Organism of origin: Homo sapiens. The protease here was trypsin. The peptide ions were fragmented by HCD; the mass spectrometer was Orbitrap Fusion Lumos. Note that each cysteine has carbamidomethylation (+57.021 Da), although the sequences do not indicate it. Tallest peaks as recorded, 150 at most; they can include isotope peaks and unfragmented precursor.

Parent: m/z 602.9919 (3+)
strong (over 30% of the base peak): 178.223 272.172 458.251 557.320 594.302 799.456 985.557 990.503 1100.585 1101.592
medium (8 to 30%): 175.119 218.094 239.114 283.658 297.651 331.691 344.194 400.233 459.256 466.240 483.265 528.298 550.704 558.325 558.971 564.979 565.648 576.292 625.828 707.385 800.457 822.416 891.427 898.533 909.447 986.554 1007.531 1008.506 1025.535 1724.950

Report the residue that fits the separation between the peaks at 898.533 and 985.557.
The residue mass of serine (S) is 87.032, which matches the gap of 87.024.

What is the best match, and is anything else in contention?
HTLNQIDSVK[+114.0429]VWPR (99%)

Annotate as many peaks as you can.
175.119 is y1 +R; 272.172 is y2 +P; 458.251 is y3 +W; 557.320 is y4 +V; 799.456 is y5 +K[+114.0429]; 400.233 is y5 2+; 898.533 is y6 +V; 985.557 is y7 +S; 1100.585 is y8 +D; 239.114 is b2 +HT; 466.240 is b4 +LN; 594.302 is b5 +Q; 297.651 is b5 2+; 707.385 is b6 +I; 822.416 is b7 +D; 909.447 is b8 +S; 1008.506 is b9 +V; 625.828 is b10 2+ +K[+114.0429]; 576.292 is b5-H2O; 891.427 is b8-H2O; 990.503 is b9-H2O; 459.256 is y3 iso1; 558.325 is y4 iso1; 800.457 is y5 iso1; 986.554 is y7 iso1; 1101.592 is y8 iso1

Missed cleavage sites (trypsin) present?
None.

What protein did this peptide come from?
Alpha-2-HS-glycoprotein (AHSG, P12763, Bos taurus), residues 58 to 71.

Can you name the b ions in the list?
b2, b4, b5, b6, b7, b8, b9 and b10.

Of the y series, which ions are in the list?
y1, y2, y3, y4, y5, y6, y7 and y8.